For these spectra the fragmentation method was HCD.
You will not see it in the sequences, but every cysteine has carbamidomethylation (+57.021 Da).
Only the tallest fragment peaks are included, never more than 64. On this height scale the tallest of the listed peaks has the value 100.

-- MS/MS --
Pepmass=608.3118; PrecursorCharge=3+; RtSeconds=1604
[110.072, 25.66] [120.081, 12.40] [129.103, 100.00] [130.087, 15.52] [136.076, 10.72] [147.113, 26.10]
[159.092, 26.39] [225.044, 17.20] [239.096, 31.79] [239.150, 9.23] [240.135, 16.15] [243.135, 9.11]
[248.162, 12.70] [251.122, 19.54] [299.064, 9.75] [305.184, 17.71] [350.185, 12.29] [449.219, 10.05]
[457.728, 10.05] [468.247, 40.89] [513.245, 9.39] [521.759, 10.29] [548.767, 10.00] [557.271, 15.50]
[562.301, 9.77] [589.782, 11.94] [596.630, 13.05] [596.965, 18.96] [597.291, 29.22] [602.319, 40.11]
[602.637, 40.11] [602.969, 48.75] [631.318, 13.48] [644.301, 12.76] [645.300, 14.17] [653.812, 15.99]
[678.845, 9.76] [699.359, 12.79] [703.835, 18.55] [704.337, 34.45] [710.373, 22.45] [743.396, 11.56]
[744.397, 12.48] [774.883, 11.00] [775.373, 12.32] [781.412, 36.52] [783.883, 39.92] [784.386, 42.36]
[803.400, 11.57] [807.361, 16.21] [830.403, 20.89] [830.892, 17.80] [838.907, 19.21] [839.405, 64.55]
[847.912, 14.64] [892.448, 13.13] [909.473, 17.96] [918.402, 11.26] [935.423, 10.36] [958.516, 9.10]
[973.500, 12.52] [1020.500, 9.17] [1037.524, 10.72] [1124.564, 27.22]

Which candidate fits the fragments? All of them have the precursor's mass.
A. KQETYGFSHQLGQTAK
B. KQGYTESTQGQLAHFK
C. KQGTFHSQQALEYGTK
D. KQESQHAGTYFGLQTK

C, peptide KQGTFHSQQALEYGTK. The number of matched b and y ions is 5 for A, 4 for B, 20 for C and 5 for D.

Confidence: confident, 99%
Peak identities:
- 110.072: H immonium
- 120.081: F immonium
- 129.103: y1-H2O
- 130.087: y1-NH3
- 136.076: Y immonium
- 147.113: y1
- 239.150: b2-H2O
- 240.135: b2-NH3
- 243.135: int LE
- 248.162: y2
- 305.184: y3
- 350.185: b6++
- 449.219: b8-NH3++
- 457.728: b8++
- 468.247: y4
- 513.245: b9-NH3++
- 521.759: b9++
- 548.767: b10-NH3++
- 557.271: b10++
- 562.301: b5
- 597.291: y5
- 602.637: p-NH3+++
- 602.969: p-NH3+++ M+1
- 631.318: y11++
- 699.359: b6
- 710.373: y6
- 774.883: y14-H2O++
- 775.373: y14-NH3++
- 781.412: y7
- 783.883: y14++
- 784.386: y14++ M+1
- 830.403: b15-NH3++
- 838.907: b15++
- 839.405: y15-NH3++
- 847.912: y15++
- 892.448: y8-NH3
- 909.473: y8
- 1020.500: y9-NH3
- 1037.524: y9
- 1124.564: y10